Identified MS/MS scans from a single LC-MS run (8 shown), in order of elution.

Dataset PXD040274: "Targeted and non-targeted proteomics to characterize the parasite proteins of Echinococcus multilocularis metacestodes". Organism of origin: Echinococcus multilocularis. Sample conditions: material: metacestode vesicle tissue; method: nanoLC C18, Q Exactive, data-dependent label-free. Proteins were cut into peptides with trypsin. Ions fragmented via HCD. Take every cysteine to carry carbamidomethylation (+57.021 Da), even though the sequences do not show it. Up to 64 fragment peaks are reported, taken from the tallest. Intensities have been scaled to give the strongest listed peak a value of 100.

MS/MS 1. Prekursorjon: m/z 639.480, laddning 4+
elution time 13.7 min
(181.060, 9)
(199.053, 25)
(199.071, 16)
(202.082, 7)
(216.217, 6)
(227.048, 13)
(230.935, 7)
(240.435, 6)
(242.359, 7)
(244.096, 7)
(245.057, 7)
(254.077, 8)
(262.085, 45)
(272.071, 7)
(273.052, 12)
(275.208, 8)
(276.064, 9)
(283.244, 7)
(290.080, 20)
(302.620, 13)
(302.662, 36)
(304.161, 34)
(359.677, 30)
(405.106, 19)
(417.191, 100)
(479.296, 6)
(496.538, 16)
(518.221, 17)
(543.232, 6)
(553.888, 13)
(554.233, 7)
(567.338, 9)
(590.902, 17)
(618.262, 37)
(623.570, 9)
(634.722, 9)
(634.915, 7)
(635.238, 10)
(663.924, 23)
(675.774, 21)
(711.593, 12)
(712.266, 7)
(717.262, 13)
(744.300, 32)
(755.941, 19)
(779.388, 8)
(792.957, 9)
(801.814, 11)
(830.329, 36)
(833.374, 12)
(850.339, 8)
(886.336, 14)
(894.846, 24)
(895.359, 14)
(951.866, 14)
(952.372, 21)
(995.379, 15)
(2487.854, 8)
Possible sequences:
1. CEDCSNEGDHDAESDDREEER selected as M+1 - 99%
Chemical formula: C93H140N32O49S2
Theoretical neutral mass: 2552.8888 Da
Backbone bonds with an ion: 14 of 20
Precursor neutral mass: 2553.891 Da (M+1 peak)
Fragment ions:
* 304.161 = y2
* 359.677 = y5^2+
* 833.374 = y6
* 417.191 = y6^2+
* 518.221 = y8^2+
* 618.262 = y10^2+
* 675.774 = y11^2+
* 744.300 = y12^2+
* 496.538 = y12^3+
* 801.814 = y13^2+
* 830.329 = y14^2+
* 553.888 = y14^3+
* 894.846 = y15^2+
* 951.866 = y16^2+
* 634.915 = y16^3+
* 995.379 = y17^2+
* 663.924 = y17^3+
* 717.262 = y18^3+
* 290.080 = b2
* 405.106 = b3
* 886.336 = y15-17^2+
* 272.071 = b2-18
* 262.085 = a2
* 634.722 = p-18^4+
* 202.082 = SN internal
* 276.064 = DC internal
* 952.372 = y16^2+ 13C

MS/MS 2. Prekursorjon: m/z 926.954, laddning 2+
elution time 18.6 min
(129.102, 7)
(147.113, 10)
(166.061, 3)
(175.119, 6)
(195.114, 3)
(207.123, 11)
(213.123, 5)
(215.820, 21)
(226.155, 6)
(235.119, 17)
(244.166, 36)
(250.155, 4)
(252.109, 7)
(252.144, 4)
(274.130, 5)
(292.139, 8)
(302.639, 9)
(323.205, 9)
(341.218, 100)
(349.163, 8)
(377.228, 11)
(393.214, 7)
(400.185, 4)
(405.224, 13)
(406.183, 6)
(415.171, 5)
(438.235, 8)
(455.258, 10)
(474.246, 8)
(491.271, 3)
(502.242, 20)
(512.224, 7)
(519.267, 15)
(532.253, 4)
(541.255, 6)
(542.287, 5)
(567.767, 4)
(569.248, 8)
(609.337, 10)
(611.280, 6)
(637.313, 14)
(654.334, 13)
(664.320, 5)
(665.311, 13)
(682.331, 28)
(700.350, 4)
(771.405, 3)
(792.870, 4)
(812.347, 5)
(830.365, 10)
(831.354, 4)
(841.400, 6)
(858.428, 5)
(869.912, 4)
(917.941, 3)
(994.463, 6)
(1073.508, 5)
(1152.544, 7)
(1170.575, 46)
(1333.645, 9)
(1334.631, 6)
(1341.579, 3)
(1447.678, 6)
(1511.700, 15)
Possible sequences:
1. IGPHNYPSGASASASNPPK selected as M+1 - 99%
Chemical formula: C80H122N24O27
Theoretical neutral mass: 1850.8911 Da
Backbone bonds with an ion: 15 of 18
Precursor neutral mass: 1851.893 Da (M+1 peak)
Fragment ions:
* 147.113 = y1
* 244.166 = y2
* 341.218 = y3
* 455.258 = y4
* 542.287 = y5
* 700.350 = y7
* 771.405 = y8
* 858.428 = y9
* 1073.508 = y12
* 1170.575 = y13
* 1333.645 = y14
* 1447.678 = y15
* 792.870 = y16^2+
* 841.400 = y17^2+
* 869.912 = y18^2+
* 405.224 = b4
* 519.267 = b5
* 682.331 = b6
* 994.463 = b10
* 541.255 = b11^2+
* 1152.544 = b12
* 1511.700 = b16
* 129.102 = y1-18
* 226.155 = y2-18
* 323.205 = y3-18
* 438.235 = y4-17
* 250.155 = b3-18
* 502.242 = b5-17
* 664.320 = b6-18
* 665.311 = b6-17
* 532.253 = b11-18^2+
* 567.767 = b12-18^2+
* 611.280 = b13-18^2+
* 377.228 = a4
* 491.271 = a5
* 654.334 = a6
* 917.941 = p-17^2+
* 195.114 = PP internal
* 207.123 = PH-28 internal
* 235.119 = PH internal
* 252.109 = HN internal
* 292.139 = GPH internal
* 349.163 = PHN internal
* 400.185 = PSGAS internal
* 406.183 = GPHN internal
* 415.171 = HNY internal
* 512.224 = PHNY internal

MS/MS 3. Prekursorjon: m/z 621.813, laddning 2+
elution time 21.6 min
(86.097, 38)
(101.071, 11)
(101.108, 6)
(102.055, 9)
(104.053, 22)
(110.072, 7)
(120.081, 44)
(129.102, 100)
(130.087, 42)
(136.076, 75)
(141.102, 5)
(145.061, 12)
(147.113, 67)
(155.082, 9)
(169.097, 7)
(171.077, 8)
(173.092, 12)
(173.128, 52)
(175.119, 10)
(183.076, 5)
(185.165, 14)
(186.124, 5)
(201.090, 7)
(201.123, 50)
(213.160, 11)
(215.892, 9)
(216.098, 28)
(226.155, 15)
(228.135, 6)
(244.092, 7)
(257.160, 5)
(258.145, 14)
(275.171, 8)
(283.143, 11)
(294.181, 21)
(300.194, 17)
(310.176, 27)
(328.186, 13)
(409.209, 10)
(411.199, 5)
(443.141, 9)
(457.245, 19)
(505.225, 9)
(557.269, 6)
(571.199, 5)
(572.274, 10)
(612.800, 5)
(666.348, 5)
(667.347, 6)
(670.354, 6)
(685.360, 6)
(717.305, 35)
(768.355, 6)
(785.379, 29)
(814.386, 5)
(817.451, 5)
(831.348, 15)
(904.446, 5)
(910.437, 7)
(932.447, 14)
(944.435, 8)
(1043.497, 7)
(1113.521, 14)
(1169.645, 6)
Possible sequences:
1. KGNQELDFYK selected as M+1 - 99%
Chemical formula: C56H84N14O18
Theoretical neutral mass: 1240.6088 Da
Backbone bonds with an ion: 7 of 9
Precursor neutral mass: 1241.611 Da (M+1 peak)
Fragment ions:
* 147.113 = y1
* 310.176 = y2
* 457.245 = y3
* 572.274 = y4
* 685.360 = y5
* 1113.521 = y9
* 186.124 = b2
* 557.269 = b5
* 670.354 = b6
* 785.379 = b7
* 932.447 = b8
* 129.102 = y1-18
* 130.087 = y1-17
* 667.347 = y5-18
* 169.097 = b2-17
* 283.143 = b3-17
* 411.199 = b4-17
* 768.355 = b7-17
* 101.108 = a1
* 612.800 = p-17^2+
* 86.097 = imm(L/I)
* 101.071 = imm(Q)
* 102.055 = imm(E)
* 120.081 = imm(F)
* 136.076 = imm(Y)

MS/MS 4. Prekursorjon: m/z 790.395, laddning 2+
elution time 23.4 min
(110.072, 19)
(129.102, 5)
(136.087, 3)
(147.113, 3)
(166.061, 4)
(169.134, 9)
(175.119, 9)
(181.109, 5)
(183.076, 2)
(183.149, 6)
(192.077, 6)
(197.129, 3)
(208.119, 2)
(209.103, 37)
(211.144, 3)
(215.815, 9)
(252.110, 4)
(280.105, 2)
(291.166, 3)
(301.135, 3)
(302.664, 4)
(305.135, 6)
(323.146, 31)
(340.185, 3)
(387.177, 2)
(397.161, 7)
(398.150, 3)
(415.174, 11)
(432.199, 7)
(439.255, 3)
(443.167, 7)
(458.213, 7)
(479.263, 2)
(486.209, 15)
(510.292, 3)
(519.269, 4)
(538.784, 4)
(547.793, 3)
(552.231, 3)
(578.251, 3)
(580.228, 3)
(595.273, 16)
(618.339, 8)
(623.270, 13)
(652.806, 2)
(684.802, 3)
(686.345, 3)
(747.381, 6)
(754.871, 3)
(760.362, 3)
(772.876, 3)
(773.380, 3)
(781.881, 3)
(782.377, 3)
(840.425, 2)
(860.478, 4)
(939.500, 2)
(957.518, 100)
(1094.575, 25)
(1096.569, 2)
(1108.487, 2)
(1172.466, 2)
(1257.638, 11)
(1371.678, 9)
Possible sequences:
1. AHNYHPIEVALCR - 99%
Chemical formula: C69H106N22O19S
Theoretical neutral mass: 1578.7725 Da
Backbone bonds with an ion: 9 of 12
Precursor neutral mass: 1578.775 Da
Fragment ions:
* 175.119 = y1
* 519.269 = y4
* 618.339 = y5
* 747.381 = y6
* 957.518 = y8
* 479.263 = y8^2+
* 1094.575 = y9
* 547.793 = y9^2+
* 1257.638 = y10
* 1371.678 = y11
* 686.345 = y11^2+
* 754.871 = y12^2+
* 209.103 = b2
* 323.146 = b3
* 486.209 = b4
* 623.270 = b5
* 939.500 = y8-18
* 538.784 = y9-18^2+
* 305.135 = b3-18
* 181.109 = a2
* 458.213 = a4
* 595.273 = a5
* 781.881 = p-17^2+
* 183.149 = PI-28 internal
* 211.144 = PI internal
* 252.110 = HN internal
* 340.185 = PIE internal
* 415.174 = HNY internal
* 439.255 = PIEV internal
* 510.292 = PIEVA internal
* 552.231 = HNYH internal
* 110.072 = imm(H)
* 782.377 = p-17^2+ 13C

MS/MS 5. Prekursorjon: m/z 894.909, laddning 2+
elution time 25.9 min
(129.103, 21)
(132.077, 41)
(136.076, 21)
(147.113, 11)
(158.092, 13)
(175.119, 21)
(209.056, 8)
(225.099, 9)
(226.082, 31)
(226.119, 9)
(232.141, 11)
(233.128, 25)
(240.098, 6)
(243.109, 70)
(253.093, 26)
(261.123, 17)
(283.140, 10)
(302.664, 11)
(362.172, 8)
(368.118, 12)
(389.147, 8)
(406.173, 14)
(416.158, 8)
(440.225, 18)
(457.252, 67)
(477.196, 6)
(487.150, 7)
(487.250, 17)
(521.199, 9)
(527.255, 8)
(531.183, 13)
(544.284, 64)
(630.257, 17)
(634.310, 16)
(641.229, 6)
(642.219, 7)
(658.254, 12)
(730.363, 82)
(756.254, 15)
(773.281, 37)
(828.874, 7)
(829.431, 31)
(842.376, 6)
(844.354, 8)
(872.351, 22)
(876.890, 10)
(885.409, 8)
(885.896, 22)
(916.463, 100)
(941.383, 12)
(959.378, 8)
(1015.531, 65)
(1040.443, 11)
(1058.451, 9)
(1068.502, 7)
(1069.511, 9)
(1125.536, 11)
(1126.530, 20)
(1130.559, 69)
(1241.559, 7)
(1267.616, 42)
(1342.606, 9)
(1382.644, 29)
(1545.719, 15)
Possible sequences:
1. NQYDHDVSVWSPQGR selected as M+1 - 99%
Chemical formula: C77H110N24O26
Theoretical neutral mass: 1786.8023 Da
Backbone bonds with an ion: 12 of 14
Precursor neutral mass: 1787.803 Da (M+1 peak)
Fragment ions:
* 175.119 = y1
* 232.141 = y2
* 457.252 = y4
* 544.284 = y5
* 730.363 = y6
* 829.431 = y7
* 916.463 = y8
* 1015.531 = y9
* 1130.559 = y10
* 1267.616 = y11
* 634.310 = y11^2+
* 1382.644 = y12
* 1545.719 = y13
* 243.109 = b2
* 406.173 = b3
* 521.199 = b4
* 658.254 = b5
* 773.281 = b6
* 872.351 = b7
* 959.378 = b8
* 1058.451 = b9
* 158.092 = y1-17
* 440.225 = y4-17
* 527.255 = y5-17
* 828.874 = y14-17^2+
* 225.099 = b2-18
* 226.082 = b2-17
* 389.147 = b3-17
* 641.229 = b5-17
* 756.254 = b6-17
* 941.383 = b8-18
* 1040.443 = b9-18
* 844.354 = a7
* 885.409 = p-18^2+
* 885.896 = p-17^2+
* 226.119 = PQ internal
* 253.093 = DH internal
* 283.140 = PQG internal
* 368.118 = DHD internal
* 416.158 = YDH internal
* 531.183 = YDHD internal
* 136.076 = imm(Y)

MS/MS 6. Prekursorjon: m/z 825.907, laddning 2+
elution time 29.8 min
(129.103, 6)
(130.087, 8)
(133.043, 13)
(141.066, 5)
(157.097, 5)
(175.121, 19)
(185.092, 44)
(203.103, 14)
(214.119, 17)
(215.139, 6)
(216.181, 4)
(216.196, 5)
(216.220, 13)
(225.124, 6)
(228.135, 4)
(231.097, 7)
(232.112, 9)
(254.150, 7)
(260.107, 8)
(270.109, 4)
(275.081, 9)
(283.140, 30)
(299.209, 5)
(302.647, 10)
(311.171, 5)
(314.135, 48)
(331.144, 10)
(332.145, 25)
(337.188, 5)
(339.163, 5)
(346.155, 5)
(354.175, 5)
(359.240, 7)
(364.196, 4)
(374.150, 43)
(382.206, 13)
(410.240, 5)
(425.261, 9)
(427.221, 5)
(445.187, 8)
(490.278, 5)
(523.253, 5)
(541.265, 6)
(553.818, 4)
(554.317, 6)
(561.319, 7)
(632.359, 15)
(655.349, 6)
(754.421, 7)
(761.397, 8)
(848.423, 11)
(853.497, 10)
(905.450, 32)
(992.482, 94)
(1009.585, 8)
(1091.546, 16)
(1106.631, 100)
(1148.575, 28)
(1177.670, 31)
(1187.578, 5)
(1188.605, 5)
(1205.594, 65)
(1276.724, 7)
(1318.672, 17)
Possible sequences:
1. TTELGGVSGSEAAMAIR selected as M+1 - 90%
Chemical formula: C67H116N20O26S
Theoretical neutral mass: 1648.8090 Da
Backbone bonds with an ion: 14 of 16
Precursor neutral mass: 1649.799 Da (M+1 peak)
Fragment ions:
* 175.121 = y1
* 359.240 = y3
* 490.278 = y4
* 561.319 = y5
* 632.359 = y6
* 761.397 = y7
* 848.423 = y8
* 905.450 = y9
* 992.482 = y10
* 1091.546 = y11
* 1148.575 = y12
* 1205.594 = y13
* 1318.672 = y14
* 203.103 = b2
* 332.145 = b3
* 1187.578 = y13-18
* 185.092 = b2-18
* 314.135 = b3-18
* 427.221 = b4-18
* 541.265 = b6-18
* 129.103 = GV-28 internal
* 157.097 = GV internal
* 214.119 = GGV internal
* 228.135 = LGG internal
* 231.097 = TE internal

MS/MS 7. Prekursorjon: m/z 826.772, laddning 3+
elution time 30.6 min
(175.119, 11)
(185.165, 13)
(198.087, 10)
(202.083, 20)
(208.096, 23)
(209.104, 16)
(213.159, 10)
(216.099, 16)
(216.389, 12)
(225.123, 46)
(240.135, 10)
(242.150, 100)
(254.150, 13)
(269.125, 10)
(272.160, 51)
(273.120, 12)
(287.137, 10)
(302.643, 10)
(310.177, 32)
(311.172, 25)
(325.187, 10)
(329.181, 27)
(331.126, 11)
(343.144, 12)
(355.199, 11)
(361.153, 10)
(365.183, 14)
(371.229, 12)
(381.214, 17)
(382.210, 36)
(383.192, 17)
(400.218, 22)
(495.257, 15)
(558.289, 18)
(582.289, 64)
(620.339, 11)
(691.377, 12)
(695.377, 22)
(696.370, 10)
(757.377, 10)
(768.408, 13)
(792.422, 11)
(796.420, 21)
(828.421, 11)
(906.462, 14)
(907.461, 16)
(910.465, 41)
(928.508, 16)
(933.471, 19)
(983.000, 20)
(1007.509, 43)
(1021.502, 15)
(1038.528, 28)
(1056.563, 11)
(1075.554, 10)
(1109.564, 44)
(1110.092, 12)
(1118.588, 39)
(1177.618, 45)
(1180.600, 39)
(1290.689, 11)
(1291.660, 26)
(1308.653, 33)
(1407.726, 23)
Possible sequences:
1. LQSALVNSEKVQAAQNTISNAYK selected as M+1 - 99%
Chemical formula: C106H177N31O37
Theoretical neutral mass: 2476.2922 Da
Backbone bonds with an ion: 18 of 22
Precursor neutral mass: 2477.294 Da (M+1 peak)
Fragment ions:
* 310.177 = y2
* 381.214 = y3
* 495.257 = y4
* 582.289 = y5
* 695.377 = y6
* 796.420 = y7
* 910.465 = y8
* 1038.528 = y9
* 1109.564 = y10
* 1180.600 = y11
* 1308.653 = y12
* 1407.726 = y13
* 768.408 = y14^2+
* 933.471 = y17^2+
* 983.000 = y18^2+
* 1118.588 = y21^2+
* 242.150 = b2
* 329.181 = b3
* 400.218 = b4
* 1021.502 = y9-17
* 225.123 = b2-17
* 311.172 = b3-18
* 382.210 = b4-18
* 383.192 = b4-17
* 1075.554 = b21-18^2+
* 185.165 = LV-28 internal
* 198.087 = QS-18 internal
* 202.083 = NS internal
* 213.159 = LV internal
* 216.099 = QS internal
* 254.150 = SAL-18 internal
* 269.125 = QSA-18 internal
* 272.160 = SAL internal
* 273.120 = SNA internal
* 287.137 = QSA internal
* 331.126 = NSE internal
* 371.229 = SALV internal

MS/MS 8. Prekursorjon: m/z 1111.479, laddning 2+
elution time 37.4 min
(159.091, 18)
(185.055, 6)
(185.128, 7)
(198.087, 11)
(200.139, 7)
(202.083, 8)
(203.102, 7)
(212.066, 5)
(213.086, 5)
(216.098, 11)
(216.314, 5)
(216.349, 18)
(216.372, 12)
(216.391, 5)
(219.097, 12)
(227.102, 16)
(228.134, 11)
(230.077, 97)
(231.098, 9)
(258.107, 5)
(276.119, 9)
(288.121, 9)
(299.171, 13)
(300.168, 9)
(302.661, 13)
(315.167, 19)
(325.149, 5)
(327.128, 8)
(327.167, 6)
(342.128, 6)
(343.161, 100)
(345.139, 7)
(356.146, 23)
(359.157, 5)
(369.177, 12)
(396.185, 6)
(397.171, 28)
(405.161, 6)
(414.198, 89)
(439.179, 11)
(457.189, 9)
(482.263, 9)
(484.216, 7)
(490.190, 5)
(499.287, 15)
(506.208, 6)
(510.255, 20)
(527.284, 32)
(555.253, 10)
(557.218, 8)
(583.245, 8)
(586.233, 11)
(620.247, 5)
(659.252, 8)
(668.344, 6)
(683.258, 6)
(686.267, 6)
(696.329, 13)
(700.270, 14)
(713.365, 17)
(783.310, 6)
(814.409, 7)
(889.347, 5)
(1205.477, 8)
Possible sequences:
1. DNLALWTSDPEETENTEGAE selected as M+1 - 98%
Chemical formula: C92H137N23O41
Theoretical neutral mass: 2219.9342 Da
Backbone bonds with an ion: 12 of 19
Precursor neutral mass: 2220.943 Da (M+1 peak)
Fragment ions:
* 219.097 = y2
* 276.119 = y3
* 405.161 = y4
* 506.208 = y5
* 620.247 = y6
* 1205.477 = y11
* 230.077 = b2
* 343.161 = b3
* 414.198 = b4
* 527.284 = b5
* 713.365 = b6
* 814.409 = b7
* 258.107 = y3-18
* 212.066 = b2-18
* 325.149 = b3-18
* 396.185 = b4-18
* 397.171 = b4-17
* 510.255 = b5-17
* 696.329 = b6-17
* 202.083 = a2
* 315.167 = a3
* 499.287 = a5
* 185.128 = LA internal
* 198.087 = NT-18 internal
* 200.139 = NL-28 internal
* 203.102 = ET-28 internal
* 213.086 = DP internal
* 216.098 = NT internal
* 227.102 = PE internal
* 228.134 = NL internal
* 231.098 = ET internal
* 288.121 = TEG internal
* 299.171 = NLA internal
* 300.168 = LW internal
* 327.128 = TEN-18 internal
* 342.128 = DPE internal
* 345.139 = TEN internal
* 356.146 = PEE internal
* 359.157 = TEGA internal
* 457.189 = PEET internal
* 490.190 = WTSD internal
* 586.233 = PEETE internal
* 159.091 = imm(W)